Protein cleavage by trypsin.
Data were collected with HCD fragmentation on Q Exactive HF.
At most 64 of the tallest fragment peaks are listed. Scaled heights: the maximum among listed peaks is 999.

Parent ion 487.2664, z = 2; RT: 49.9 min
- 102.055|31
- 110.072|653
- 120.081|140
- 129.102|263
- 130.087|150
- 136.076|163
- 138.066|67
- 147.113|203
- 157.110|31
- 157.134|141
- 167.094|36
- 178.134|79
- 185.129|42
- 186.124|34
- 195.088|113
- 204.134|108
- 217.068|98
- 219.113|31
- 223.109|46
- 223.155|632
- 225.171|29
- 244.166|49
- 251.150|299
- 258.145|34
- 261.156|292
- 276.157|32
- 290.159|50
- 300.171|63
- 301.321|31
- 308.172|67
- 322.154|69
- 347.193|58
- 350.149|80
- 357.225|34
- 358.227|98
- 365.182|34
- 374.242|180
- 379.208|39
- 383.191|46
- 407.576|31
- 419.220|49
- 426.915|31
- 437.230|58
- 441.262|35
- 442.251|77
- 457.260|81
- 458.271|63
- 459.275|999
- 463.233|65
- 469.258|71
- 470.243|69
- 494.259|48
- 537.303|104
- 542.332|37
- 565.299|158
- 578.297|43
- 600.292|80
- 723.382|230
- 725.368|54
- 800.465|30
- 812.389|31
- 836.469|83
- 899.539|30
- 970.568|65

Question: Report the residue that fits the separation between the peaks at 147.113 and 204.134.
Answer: The two peaks differ by 57.021; this matches glycine (G), residue mass 57.021.

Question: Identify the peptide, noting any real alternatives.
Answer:
#1 HIWYIGGK - near certain, 99%

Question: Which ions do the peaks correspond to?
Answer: 110.072: Imm-H; 129.102: y1-H2O; 130.087: y1-NH3; 136.076: Imm-Y; 147.113: y1; 186.124: y2-H2O; 204.134: y2; 223.155: a2; 251.150: b2; 261.156: y3; 300.171: internal IW; 322.154: internal WY-CO; 350.149: internal WY; 374.242: y4; 419.220: b3-H2O; 437.230: b3; 463.233: internal IWY; 537.303: y5; 600.292: b4; 723.382: y6; 836.469: y7

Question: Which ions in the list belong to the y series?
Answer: y1, y2, y3, y4, y5, y6 and y7.

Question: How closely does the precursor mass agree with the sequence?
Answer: The theoretical m/z is 487.2663, which gives an error of +0.1 ppm.

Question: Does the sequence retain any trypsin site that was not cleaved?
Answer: It has none.